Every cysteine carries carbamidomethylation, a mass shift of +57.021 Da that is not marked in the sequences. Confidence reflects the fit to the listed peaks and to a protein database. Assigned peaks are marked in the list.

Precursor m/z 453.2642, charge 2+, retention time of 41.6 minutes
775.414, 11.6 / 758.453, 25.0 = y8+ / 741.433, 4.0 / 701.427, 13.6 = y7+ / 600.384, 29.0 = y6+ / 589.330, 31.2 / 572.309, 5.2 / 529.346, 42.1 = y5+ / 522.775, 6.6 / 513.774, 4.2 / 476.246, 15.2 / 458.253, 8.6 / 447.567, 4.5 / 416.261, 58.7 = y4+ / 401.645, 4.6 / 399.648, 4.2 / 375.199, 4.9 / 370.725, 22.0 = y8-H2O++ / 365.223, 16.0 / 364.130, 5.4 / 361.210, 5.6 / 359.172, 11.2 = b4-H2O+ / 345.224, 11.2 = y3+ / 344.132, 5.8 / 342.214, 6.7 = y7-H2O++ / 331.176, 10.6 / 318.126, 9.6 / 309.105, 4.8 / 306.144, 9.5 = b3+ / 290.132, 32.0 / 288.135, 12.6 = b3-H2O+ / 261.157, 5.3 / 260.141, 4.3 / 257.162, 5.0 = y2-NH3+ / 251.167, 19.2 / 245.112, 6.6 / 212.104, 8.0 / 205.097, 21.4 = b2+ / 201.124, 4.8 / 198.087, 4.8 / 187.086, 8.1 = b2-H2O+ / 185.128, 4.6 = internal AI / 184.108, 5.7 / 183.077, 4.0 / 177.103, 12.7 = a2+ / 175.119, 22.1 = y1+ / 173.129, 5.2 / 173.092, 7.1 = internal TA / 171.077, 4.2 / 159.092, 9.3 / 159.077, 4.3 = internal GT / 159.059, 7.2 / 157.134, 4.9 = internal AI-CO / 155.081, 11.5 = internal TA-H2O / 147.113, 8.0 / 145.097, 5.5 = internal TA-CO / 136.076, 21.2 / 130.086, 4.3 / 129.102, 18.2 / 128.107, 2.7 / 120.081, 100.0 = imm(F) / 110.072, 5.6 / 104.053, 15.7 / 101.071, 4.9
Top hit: FGTAIAAVR (99%)
Molecular formula: C41H68N12O11; Bonds covered: 7 of 8; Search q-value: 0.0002; Protein match: VWFA domain-containing protein (ITGA1, A0ABI7XSL0); Residues: 581-589; Species: Felis catus; Precursor neutral mass: 904.514 Da

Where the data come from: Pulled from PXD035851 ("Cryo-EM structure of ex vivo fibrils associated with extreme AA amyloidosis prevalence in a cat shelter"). Sample: Felis catus. Recorded for this sample: strain: domestic short hair; material: kidney; health: AA amyloidosis with renal failure; setting: animal shelter. Cleaved with trypsin. Fragmentation: HCD; instrument: Q Exactive.